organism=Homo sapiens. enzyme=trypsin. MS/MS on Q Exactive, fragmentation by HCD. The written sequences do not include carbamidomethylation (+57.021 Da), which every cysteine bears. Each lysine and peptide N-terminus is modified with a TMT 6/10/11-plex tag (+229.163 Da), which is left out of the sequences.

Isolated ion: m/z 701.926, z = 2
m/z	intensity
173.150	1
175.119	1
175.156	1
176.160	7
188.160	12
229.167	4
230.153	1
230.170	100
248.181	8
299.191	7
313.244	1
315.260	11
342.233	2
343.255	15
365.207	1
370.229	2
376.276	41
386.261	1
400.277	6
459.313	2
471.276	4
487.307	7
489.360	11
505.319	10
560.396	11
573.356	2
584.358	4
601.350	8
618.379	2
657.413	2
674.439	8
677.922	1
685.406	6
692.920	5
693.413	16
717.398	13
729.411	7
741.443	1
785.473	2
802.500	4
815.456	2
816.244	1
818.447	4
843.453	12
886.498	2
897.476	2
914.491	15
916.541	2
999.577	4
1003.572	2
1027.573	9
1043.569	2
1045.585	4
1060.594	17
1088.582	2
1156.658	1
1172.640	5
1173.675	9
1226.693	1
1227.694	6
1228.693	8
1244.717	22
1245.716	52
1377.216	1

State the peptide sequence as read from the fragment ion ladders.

The 2+ precursor at m/z 701.926 corresponds to a neutral mass of 1401.837 Da.

y-ion series, C-terminus onward, starting at 19.018 (water plus a proton):
y1 376.276: +357.258 = K(+229.16)
y2 489.360: +113.084 = L/I
y3 560.396: +71.036 = A
y4 674.439: +114.043 = N
y5 802.500: +128.061 = Q
y6 916.541: +114.041 = N
y7 1003.572: +87.031 = S
y8 1060.594: +57.022 = G
Last y ion to whole peptide (MH+): 342.25 = L/I with the terminal +229.16

The b ions, taken from the N-terminus, build up from a proton (1.007):
b1 343.255: +342.248 = L/I with the terminal +229.16
b2 400.277: +57.022 = G
b3 487.307: +87.030 = S
b4 601.350: +114.043 = N
b5 729.411: +128.061 = Q
b6 843.453: +114.042 = N
b7 914.491: +71.038 = A
b8 1027.573: +113.082 = L/I
Going from the last b ion to the whole peptide (MH+ minus water): 357.26 = K(+229.16)

The assignment is LGSNQNALK, and calculation gives its mass as 1401.835 Da. The masses do not tell L from I, so that choice is not read from the ladders.

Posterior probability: 99%
Annotation: {"376.276": "y1", "489.360": "y2", "560.396": "y3", "674.439": "y4", "802.500": "y5", "916.541": "y6", "1003.572": "y7", "1060.594": "y8", "343.255": "b1", "400.277": "b2", "487.307": "b3", "601.350": "b4", "729.411": "b5", "843.453": "b6", "914.491": "b7", "1027.573": "b8", "657.413": "y4-NH3", "785.473": "y5-NH3", "1043.569": "y8-NH3", "315.260": "a1", "459.313": "a3", "573.356": "a4", "815.456": "a6", "886.498": "a7", "999.577": "a8", "692.920": "p-H2O^2", "693.413": "p-NH3^2", "230.170": "whole tag"}